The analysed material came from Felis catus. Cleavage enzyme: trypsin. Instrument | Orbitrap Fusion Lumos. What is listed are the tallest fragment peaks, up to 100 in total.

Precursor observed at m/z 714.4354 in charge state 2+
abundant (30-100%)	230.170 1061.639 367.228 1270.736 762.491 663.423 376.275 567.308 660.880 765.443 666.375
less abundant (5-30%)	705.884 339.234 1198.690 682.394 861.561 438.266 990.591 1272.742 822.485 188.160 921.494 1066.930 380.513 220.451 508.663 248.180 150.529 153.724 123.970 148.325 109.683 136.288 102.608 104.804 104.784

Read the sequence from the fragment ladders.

The precursor has m/z 714.4354 and charge 2+, which gives a neutral mass of 1426.856 Da.

Reading from the C-terminal end, the y series starts at water plus a proton (19.018):
y1 376.275: +357.257 = K(+229.16)
y ion 663.423: +287.148 = a gap (could be M + R, in either order)
y ion 762.491: +99.068 = V
y ion 861.561: +99.070 = V
y ion 1061.639: +200.078 = a gap (could be A + E, in either order)
Step from the final y ion to the whole peptide (MH+): 366.22 = H with the terminal +229.16

b series, read from the N-terminus, starting from a proton (1.007):
b1 367.228: +366.221 = H with the terminal +229.16
b2 438.266: +71.038 = A
b3 567.308: +129.042 = E
b4 666.375: +99.067 = V
b5 765.443: +99.068 = V

Result: [+229.1629]-HAEVV[287.148]K[+229.1629], incomplete where a mass is shown.

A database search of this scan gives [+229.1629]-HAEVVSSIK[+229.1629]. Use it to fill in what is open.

287.148 Da is SSI, whose residues add up to 287.148.
Whole peptide: calculated 1426.855 Da, measured 1426.856.

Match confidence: confident, 99%
Fragment ions: cleaved tag = 230.170; y8 = 1061.639; b1 = 367.228; y5 = 762.491; y4 = 663.423; y1 = 376.275; b3 = 567.308; b5 = 765.443; b4 = 666.375; a1 = 339.234; y6 = 861.561; b2 = 438.266; b7-H2O = 921.494